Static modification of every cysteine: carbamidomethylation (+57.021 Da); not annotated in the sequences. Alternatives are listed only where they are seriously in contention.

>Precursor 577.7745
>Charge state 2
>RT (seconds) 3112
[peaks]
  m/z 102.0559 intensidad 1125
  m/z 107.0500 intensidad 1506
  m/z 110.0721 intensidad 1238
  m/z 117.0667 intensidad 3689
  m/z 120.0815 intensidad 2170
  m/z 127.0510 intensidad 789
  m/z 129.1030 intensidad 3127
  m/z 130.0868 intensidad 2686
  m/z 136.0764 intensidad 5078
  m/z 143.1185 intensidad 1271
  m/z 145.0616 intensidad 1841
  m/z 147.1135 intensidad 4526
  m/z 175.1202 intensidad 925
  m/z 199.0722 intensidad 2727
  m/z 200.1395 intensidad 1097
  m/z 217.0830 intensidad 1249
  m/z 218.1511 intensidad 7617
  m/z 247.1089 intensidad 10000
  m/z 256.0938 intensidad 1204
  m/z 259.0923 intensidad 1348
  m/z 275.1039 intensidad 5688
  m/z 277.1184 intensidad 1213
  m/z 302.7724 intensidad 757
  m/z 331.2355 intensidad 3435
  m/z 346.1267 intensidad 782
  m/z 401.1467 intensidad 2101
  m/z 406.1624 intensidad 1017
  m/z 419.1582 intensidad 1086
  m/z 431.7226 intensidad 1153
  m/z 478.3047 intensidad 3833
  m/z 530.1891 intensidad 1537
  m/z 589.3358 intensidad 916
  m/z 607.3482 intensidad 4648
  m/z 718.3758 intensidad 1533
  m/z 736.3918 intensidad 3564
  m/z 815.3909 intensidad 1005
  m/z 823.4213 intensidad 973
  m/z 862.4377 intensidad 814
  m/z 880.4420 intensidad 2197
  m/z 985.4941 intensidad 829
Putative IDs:
1. [-17.0265]-QYGSEEFLAK (99%)
PTMs: cyclisation to pyroglutamate on the N-terminus; Theoretical neutral mass: 1153.5292 Da; Mass error: +4.6 ppm; Intensity explained: 91%; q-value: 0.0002; Neutral mass: 1153.534 Da; Order not shown by the fragments: Q1-Y2
Fragment assignments: 102.06 -> imm(E) | 117.07 -> int GS-CO | 120.08 -> imm(F) | 127.05 -> int GS-H2O | 129.10 -> y1-H2O | 130.09 -> y1-NH3 | 136.08 -> imm(Y) | 145.06 -> int GS | 147.11 -> y1 | 199.07 -> int SE-H2O | 200.14 -> y2-H2O | 217.08 -> int SE | 218.15 -> y2 | 247.11 -> a2 | 259.09 -> int EE | 275.10 -> b2 | 277.12 -> int EF | 331.24 -> y3 | 346.13 -> int SEE | 401.15 -> b4-H2O | 406.16 -> int EEF | 419.16 -> b4 | 431.72 -> y8-H2O 2+ | 478.30 -> y4 | 530.19 -> b5-H2O | 589.34 -> y5-H2O | 607.35 -> y5 | 718.38 -> y6-H2O | 736.39 -> y6 | 823.42 -> y7 | 862.44 -> y8-H2O | 880.44 -> y8

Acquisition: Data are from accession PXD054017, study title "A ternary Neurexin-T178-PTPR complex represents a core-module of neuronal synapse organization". The study covers Mus musculus and Rattus norvegicus. The digest was prepared with trypsin. Ions fragmented via HCD.